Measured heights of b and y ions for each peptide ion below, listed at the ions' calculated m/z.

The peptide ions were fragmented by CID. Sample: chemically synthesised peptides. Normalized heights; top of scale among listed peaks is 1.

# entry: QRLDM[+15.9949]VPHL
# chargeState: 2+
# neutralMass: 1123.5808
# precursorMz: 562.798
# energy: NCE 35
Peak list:
  269.16;0.08 y2
  285.17;0.02 b2
  330.66;0.01 b5++
  366.21;0.42 y3
  380.19;0.02 b6++
  398.25;0.01 b3
  428.72;0.04 b7++
  465.28;0.15 y4
  497.25;1.00 b8++
  498.77;0.04 y8++
  513.28;0.24 b4
  612.32;0.13 y5
  660.31;0.05 b5
  759.38;0.54 b6
  840.43;0.03 y7
  856.43;0.03 b7

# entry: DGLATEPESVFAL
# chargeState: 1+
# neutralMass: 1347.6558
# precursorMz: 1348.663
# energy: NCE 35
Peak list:
  587.27;0.06 b6
  762.40;1.00 y7
  813.36;0.11 b8
  891.45;0.08 y8
  900.39;0.07 b9
  992.49;0.09 y9
  999.46;0.64 b10
  1063.53;0.07 y10
  1146.53;0.48 b11
  1176.61;0.03 y11
  1217.57;0.90 b12
  1233.64;0.07 y12

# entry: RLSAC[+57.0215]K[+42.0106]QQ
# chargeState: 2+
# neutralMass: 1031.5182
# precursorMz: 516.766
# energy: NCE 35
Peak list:
  147.08;0.04 y1
  270.19;0.11 b2
  275.14;0.16 y2
  357.22;0.14 b3
  379.70;0.09 b6++
  428.26;0.29 b4
  443.73;0.39 b7++
  445.24;0.22 y3
  588.29;0.35 b5
  605.27;0.19 y4
  676.31;0.09 y5
  758.40;0.65 b6
  763.34;0.11 y6
  886.46;1.00 b7

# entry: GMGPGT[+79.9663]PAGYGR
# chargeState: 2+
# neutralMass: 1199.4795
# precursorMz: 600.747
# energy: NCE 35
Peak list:
  232.14;0.06 y2
  246.09;0.01 b3
  343.14;0.02 b4
  395.20;0.03 y3
  400.16;0.03 b5
  401.17;0.01 y7++
  429.68;0.06 y8++
  452.23;0.10 y4
  478.21;0.47 y9++
  506.72;1.00 y10++
  523.26;0.03 y5
  572.24;0.07 y11++
  581.18;0.06 b6
  620.32;0.48 y6
  801.33;0.03 y7
  806.29;0.01 b9
  858.35;0.02 y8
  955.40;0.03 y9
  969.35;0.02 b10
  1012.42;0.03 y10

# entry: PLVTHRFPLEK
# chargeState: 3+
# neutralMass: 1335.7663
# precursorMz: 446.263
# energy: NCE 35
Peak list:
  147.11;0.02 y1
  211.14;0.10 b2
  276.16;0.01 y2
  310.21;0.02 b3
  352.71;0.01 b6++
  389.24;0.02 y3
  395.23;0.02 y6++
  411.26;0.01 b4
  426.25;0.04 b7++
  463.76;0.04 y7++
  474.77;0.01 b8++
  486.29;0.02 y4
  514.29;0.19 y8++
  531.32;0.05 b9++
  563.82;1.00 y9++
  595.84;0.26 b10++
  620.36;0.27 y10++
  633.36;0.01 y5
  851.49;0.02 b7

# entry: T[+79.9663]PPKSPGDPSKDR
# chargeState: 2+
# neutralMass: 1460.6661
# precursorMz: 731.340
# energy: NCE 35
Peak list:
  591.25;0.01 b5
  592.31;0.12 y11++
  602.33;0.33 y5
  640.83;1.00 y12++
  688.31;0.02 b6
  860.35;0.14 b8
  871.43;0.03 y8
  958.46;0.03 y9
  1086.55;0.01 y10
  1172.53;0.01 b11
  1287.56;0.02 b12

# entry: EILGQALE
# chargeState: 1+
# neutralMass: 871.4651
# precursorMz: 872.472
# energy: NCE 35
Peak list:
  261.14;0.01 y2
  356.22;0.03 b3
  413.24;0.03 b4
  460.24;0.04 y4
  517.26;0.13 y5
  541.30;0.14 b5
  612.34;0.61 b6
  630.35;0.36 y6
  725.42;1.00 b7
  743.43;0.04 y7

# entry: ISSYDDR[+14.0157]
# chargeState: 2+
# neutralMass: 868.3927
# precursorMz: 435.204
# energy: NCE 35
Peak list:
  189.13;0.03 y1
  201.12;0.37 b2
  288.16;0.02 b3
  304.16;0.11 y2
  335.15;0.04 y5++
  378.66;0.03 y6++
  419.19;0.10 y3
  566.25;0.08 b5
  582.25;0.14 y4
  669.28;1.00 y5
  681.27;0.02 b6
  756.32;0.26 y6

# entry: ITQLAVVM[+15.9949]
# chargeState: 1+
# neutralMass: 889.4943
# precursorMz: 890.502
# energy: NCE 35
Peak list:
  343.20;0.02 b3
  364.19;0.03 y3
  435.23;0.05 y4
  527.32;0.19 b5
  548.31;0.05 y5
  626.39;0.94 b6
  676.37;0.05 y6
  725.46;1.00 b7
  777.42;0.03 y7

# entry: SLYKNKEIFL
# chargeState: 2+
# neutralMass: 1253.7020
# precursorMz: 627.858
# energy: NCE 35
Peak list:
  201.12;0.14 b2
  279.17;0.62 y2
  364.19;0.10 b3
  367.71;0.01 b6++
  392.25;0.03 y3
  432.23;0.06 b7++
  446.27;0.07 y7++
  488.78;0.19 b8++
  492.28;0.04 b4
  521.30;0.03 y4
  527.80;0.89 y8++
  562.31;0.67 b9++
  584.34;0.06 y9++
  606.32;0.11 b5
  649.39;0.08 y5
  734.42;0.12 b6
  763.43;0.39 y6
  863.46;0.17 b7
  891.53;0.29 y7
  976.55;1.00 b8
  1054.59;0.23 y8
  1123.61;0.04 b9

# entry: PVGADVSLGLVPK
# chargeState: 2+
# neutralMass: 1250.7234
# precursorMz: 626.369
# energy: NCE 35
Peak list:
  197.13;0.08 b2
  244.17;0.30 y2
  254.15;0.05 b3
  325.19;0.09 b4
  343.23;0.12 y3
  440.21;0.22 b5
  456.32;0.03 y4
  513.34;0.12 y5
  539.28;0.13 b6
  577.84;0.06 y12++
  713.46;0.34 y7
  739.40;0.03 b8
  796.42;0.03 b9
  812.52;0.31 y8
  909.50;0.15 b10
  927.55;0.29 y9
  998.59;0.06 y10
  1008.57;0.47 b11
  1055.61;1.00 y11
  1154.68;0.06 y12